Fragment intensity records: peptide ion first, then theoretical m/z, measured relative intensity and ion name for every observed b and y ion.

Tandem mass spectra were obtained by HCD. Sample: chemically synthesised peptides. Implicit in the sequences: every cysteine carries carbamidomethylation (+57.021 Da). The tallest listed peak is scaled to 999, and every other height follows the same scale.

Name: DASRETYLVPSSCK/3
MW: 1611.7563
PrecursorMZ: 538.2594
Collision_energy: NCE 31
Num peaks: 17
147.113 40 y1
187.071 10 b2
289.634 430 y5++
307.143 60 y2
339.168 10 y6++
394.175 80 y3
412.183 30 b7++
468.725 40 b8++
481.208 130 y4
578.260 999 y5
660.295 60 b6
677.329 80 y6
713.853 20 y12++
790.413 20 y7
823.358 340 b7
936.442 559 b8
1035.510 150 b9

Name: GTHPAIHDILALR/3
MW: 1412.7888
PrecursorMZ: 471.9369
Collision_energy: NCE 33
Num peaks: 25
159.076 80 b2
175.119 320 y1
288.203 70 y2
296.135 330 b3
357.688 130 b7++
359.240 330 y3
393.188 20 b4
415.201 440 b8++
419.251 959 y7++
464.225 150 b5
471.743 90 b9++
472.324 999 y4
475.793 190 y8++
511.311 170 y9++
528.285 20 b10++
559.838 949 y10++
577.309 210 b6
585.408 589 y5
628.367 30 y11++
700.435 869 y6
829.395 30 b8
837.494 420 y7
950.578 100 y8
1021.615 70 y9
1118.668 30 y10

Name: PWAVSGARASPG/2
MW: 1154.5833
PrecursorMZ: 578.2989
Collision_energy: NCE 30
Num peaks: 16
173.092 180 y2
260.124 20 y3
284.139 649 b2
355.176 519 b3
454.245 100 b4
487.262 20 y5
492.257 70 b10++
529.773 20 y11++
541.277 40 b5
558.299 20 y6
615.321 180 y7
702.353 619 y8
801.421 440 y9
872.458 999 y10
983.506 80 b10
1058.538 200 y11

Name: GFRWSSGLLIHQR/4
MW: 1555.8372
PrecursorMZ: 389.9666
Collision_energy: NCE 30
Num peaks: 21
175.119 220 y1
205.097 30 b2
220.622 230 y3++
277.164 140 y4++
303.178 290 y2
317.658 20 b5++
333.706 250 y5++
361.198 200 b3
390.248 70 y6++
418.759 200 y7++
440.236 999 y3
451.590 70 y11+++
462.275 150 y8++
505.791 20 y9++
547.278 100 b4
553.320 879 y4
634.310 70 b5
666.405 450 y5
721.342 30 b6
779.489 30 y6
836.510 40 y7

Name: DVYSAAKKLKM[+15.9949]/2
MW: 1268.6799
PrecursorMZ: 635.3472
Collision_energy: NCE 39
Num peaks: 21
166.053 620 y1
215.103 999 b2
294.148 482 y2
332.215 34 y5++
367.733 103 y6++
378.166 276 b3
403.252 172 y7++
407.232 207 y3
446.768 448 y8++
465.198 103 b4
528.299 448 y9++
535.327 413 y4
552.824 69 b10++
577.834 34 y10++
663.422 276 y5
734.459 344 y6
805.496 276 y7
863.462 69 b8
892.528 413 y8
976.546 69 b9
1055.592 172 y9

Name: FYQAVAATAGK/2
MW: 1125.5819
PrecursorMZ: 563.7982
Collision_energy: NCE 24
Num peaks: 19
147.113 10 y1
204.134 50 y2
275.171 50 y3
309.184 20 y7++
311.139 450 b2
376.219 110 y4
408.732 220 y9++
439.198 330 b3
447.256 170 y5
490.264 140 y10++
510.235 190 b4
518.293 480 y6
609.303 80 b5
617.362 430 y7
680.340 30 b6
688.399 919 y8
751.377 10 b7
816.457 999 y9
979.521 90 y10

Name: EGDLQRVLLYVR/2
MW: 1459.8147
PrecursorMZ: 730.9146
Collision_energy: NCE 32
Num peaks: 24
175.119 440 y1
274.187 70 y2
302.098 100 b3
399.709 10 b7++
415.182 20 b4
437.251 110 y3
456.251 30 b8++
459.798 20 y7++
512.793 30 b9++
523.827 30 y8++
543.241 20 b5
550.335 80 y4
580.369 999 y9++
594.325 20 b10++
637.883 50 y10++
663.419 150 y5
666.393 470 y11++
699.342 60 b6
762.487 160 y6
798.410 30 b7
911.495 80 b8
1024.579 160 b9
1187.642 140 b10
1286.710 130 b11

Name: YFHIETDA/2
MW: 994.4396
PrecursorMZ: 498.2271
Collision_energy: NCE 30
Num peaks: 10
205.082 559 y2
306.130 90 y3
345.666 90 b5++
396.190 70 b6++
448.198 999 b3
453.703 120 b7++
561.282 360 b4
690.325 460 b5
791.372 160 b6
906.399 350 b7